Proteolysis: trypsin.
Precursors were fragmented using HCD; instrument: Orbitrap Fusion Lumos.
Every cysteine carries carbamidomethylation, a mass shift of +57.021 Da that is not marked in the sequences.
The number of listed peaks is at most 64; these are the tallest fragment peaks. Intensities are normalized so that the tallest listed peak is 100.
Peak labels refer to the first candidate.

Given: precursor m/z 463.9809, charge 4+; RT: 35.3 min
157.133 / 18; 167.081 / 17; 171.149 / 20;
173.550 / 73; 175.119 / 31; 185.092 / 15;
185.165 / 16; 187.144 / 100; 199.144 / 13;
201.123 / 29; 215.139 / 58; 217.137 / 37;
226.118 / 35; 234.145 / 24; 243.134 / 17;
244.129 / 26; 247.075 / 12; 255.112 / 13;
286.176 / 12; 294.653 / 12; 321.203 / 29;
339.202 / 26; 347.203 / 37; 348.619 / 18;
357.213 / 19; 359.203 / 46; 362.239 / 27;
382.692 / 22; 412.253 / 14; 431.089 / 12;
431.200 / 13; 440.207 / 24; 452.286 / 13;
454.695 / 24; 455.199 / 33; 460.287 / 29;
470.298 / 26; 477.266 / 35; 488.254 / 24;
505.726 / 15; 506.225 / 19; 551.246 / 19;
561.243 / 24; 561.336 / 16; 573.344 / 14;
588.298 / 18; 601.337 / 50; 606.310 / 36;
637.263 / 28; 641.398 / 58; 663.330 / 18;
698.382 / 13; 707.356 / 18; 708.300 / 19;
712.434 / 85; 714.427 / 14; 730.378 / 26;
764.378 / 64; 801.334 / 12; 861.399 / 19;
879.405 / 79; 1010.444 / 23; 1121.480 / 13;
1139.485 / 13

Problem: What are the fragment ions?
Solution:
| m/z | ion |
|---|---|
| 234.145 | y2 +SK |
| 362.239 | y3 +K |
| 477.266 | y4 +N[Deamidated] |
| 606.310 | y5 +E |
| 707.356 | y6 +T |
| 764.378 | y7 +G |
| 382.692 | y7²⁺ |
| 879.405 | y8 +D |
| 440.207 | y8²⁺ |
| 1010.444 | y9 +M |
| 505.726 | y9²⁺ |
| 1139.485 | y10 +E |
| 357.213 | b3 +IDK |
| 470.298 | b4 +L |
| 601.337 | b5 +M |
| 714.427 | b6 +I |
| 588.298 | y5-H2O |
| 294.653 | y5-H2O²⁺ |
| 861.399 | y8-H2O |
| 431.200 | y8-H2O²⁺ |
| 1121.480 | y10-H2O |
| 561.243 | y10-H2O²⁺ |
| 339.202 | b3-H2O |
| 452.286 | b4-H2O |
| 201.123 | a2 |
| 573.344 | a5 |
| 488.254 | DKLM internal |

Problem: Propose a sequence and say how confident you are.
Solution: IDKLMIEMDGTEN[Deamidated]KSK [99%]

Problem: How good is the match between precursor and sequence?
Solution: Since the calculated m/z is 463.9812, the error works out to -0.7 ppm.

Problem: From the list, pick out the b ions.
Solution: b3, b4, b5 and b6.

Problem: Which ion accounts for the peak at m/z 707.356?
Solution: m/z 707.356 = y6; the last 6 residues (TENKSK), charge 1+.

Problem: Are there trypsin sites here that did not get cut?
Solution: 2, after K3 and K14.